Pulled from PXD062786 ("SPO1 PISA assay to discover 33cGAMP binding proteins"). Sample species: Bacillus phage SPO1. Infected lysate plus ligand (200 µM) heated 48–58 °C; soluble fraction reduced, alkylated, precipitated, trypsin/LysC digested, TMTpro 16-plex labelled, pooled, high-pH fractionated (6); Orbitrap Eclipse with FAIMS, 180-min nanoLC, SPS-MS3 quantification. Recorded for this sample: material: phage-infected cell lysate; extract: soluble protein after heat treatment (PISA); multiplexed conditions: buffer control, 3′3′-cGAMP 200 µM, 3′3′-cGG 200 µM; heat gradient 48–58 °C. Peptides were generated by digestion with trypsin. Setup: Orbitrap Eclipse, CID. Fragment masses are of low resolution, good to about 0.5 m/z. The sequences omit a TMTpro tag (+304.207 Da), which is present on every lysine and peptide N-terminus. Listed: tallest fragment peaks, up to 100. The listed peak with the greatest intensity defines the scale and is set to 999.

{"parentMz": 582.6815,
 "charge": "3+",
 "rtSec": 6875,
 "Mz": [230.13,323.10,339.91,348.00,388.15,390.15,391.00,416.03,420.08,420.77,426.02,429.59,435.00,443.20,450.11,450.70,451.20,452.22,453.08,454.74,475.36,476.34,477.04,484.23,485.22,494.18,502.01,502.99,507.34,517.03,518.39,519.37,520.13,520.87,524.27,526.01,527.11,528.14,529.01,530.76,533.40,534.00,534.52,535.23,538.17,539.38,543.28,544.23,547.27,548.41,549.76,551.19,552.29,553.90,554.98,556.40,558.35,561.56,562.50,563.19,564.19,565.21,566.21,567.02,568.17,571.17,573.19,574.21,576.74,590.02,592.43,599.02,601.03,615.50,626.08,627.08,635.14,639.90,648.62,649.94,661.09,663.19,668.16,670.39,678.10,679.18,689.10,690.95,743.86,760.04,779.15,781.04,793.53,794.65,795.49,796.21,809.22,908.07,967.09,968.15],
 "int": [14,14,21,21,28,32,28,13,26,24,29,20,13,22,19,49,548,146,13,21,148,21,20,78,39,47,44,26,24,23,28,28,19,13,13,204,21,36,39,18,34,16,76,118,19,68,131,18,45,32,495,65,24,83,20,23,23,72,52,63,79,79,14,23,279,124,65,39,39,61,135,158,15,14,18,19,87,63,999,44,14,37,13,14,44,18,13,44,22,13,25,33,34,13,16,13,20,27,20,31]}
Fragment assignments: {"451.20": "y1+", "535.23": "b7++", "599.02": "b8++", "648.62": "b9++", "475.36": "b6-H2O++", "526.01": "b7-H2O++", "452.22": "y1+ isotope"}
Potential peptides:
- EYAISVTQVK - moderate
Measured neutral mass: 1745.023 Da